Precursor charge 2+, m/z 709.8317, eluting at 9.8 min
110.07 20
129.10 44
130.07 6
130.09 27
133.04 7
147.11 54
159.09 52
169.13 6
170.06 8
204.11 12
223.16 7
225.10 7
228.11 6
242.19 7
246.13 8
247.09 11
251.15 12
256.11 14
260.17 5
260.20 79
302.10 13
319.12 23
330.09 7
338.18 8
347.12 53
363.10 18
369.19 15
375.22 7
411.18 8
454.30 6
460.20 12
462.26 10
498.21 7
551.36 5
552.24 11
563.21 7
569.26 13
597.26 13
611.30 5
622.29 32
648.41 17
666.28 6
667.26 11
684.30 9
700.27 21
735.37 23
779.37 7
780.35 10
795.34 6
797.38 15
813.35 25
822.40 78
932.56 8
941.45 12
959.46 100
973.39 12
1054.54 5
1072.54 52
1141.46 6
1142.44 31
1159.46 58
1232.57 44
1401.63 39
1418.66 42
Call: WC[+57.0215]LHSIC[+57.0215]SDLK
Conf.: 99%
PTMs: carbamidomethylation on C2 and carbamidomethylation on C7; Chemical formula: C61H95N17O18S2; Bonds covered: 10 of 10; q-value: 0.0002; Neutral mass: 1417.649 Da; Order not fixed by the main ion series: none
Peaks accounted for:
| m/z | ion |
|---|---|
| 110.07 | immonium H |
| 129.10 | y1-H2O |
| 130.09 | y1-NH3 |
| 133.04 | immonium C(cam) |
| 147.11 | y1 |
| 159.09 | immonium W |
| 223.16 | int. LH-CO |
| 225.10 | int. HS |
| 242.19 | y2-H2O |
| 251.15 | int. LH |
| 260.20 | y2 |
| 319.12 | a2 |
| 338.18 | int. LHS |
| 347.12 | b2 |
| 363.10 | int. C[+57.0215]SD |
| 375.22 | y3 |
| 411.18 | int. C[+57.0215]LH |
| 460.20 | b3 |
| 462.26 | y4 |
| 498.21 | int. C[+57.0215]LHS |
| 569.26 | a4 |
| 597.26 | b4 |
| 622.29 | y5 |
| 666.28 | b5-H2O |
| 684.30 | b5 |
| 735.37 | y6 |
| 779.37 | b6-H2O |
| 797.38 | b6 |
| 822.40 | y7 |
| 941.45 | y8-H2O |
| 959.46 | y8 |
| 1054.54 | y9-H2O |
| 1072.54 | y9 |
| 1141.46 | b9-H2O |
| 1159.46 | b9 |
| 1232.57 | y10 |
| 1418.66 | parent |

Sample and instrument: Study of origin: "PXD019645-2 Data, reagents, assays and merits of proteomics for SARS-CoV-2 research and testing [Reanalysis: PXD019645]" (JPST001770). Digestion was done with trypsin. The data come from Orbitrap Fusion Lumos.